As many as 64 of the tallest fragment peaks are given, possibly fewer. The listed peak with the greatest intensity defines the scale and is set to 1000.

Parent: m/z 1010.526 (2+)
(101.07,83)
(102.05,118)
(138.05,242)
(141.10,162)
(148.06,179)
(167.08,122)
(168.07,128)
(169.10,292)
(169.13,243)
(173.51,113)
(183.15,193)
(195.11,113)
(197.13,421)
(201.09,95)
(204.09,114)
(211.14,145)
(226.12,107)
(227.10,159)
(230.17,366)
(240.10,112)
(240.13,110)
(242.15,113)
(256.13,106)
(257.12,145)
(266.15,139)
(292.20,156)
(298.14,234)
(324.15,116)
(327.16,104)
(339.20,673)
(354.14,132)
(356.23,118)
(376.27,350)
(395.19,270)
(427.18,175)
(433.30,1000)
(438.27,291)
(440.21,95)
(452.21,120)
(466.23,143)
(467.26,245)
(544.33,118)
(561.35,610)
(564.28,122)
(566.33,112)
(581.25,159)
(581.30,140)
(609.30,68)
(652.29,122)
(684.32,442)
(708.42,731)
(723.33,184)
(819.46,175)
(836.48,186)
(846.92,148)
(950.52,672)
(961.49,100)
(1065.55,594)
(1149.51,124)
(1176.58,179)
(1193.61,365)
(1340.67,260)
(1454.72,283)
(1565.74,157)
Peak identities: 376.27 -> y1, 433.30 -> y2, 561.35 -> y3, 708.42 -> y4, 836.48 -> y5, 950.52 -> y6, 1065.55 -> y7, 1193.61 -> y8, 1340.67 -> y9, 1454.72 -> y10, 197.13 -> b2, 438.27 -> b4, 566.33 -> b5, 544.33 -> y3-NH3, 819.46 -> y5-NH3, 1176.58 -> y8-NH3, 1565.74 -> y11-NH3, 846.92 -> y12-H2O 2+, 292.20 -> b3-H2O, 169.13 -> a2, 183.15 -> internal-PL-CO, 211.14 -> internal-PL, 242.15 -> internal-LQ, 257.12 -> internal-QQ, 339.20 -> internal-PLQ, 467.26 -> internal-PLQQ, 581.30 -> internal-PLQQN, 101.07 -> imm Q, 230.17 -> intact tag
Best match: VPLQQNFQDNQFQGK[TMT6plex] (prob. 99%)
Elemental formula: C87[13C]4H139N24[15N]O27 | Share of listed intensity explained: 64% | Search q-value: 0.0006 | Protein: Neutrophil gelatinase-associated lipocalin (LCN2, P80188) | Species: Homo sapiens | Precursor neutral mass: 2019.037 Da | Residues the ladder does not order: V1-P2, L3-Q4

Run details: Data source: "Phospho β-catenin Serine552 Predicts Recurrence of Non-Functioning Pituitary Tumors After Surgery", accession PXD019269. Species of origin: Homo sapiens. Experimental condition: material: pituitary tumour tissue; clinical group: non-functioning pituitary tumour; extract: TiO2 phosphopeptide enrichment; tmt channels: non-invasive/non-recurrent (126), invasive (127, 129), recurrent (130); fraction: bRPLC fraction 2. Cleaved with trypsin. Run on LTQ Orbitrap, fragmented with HCD.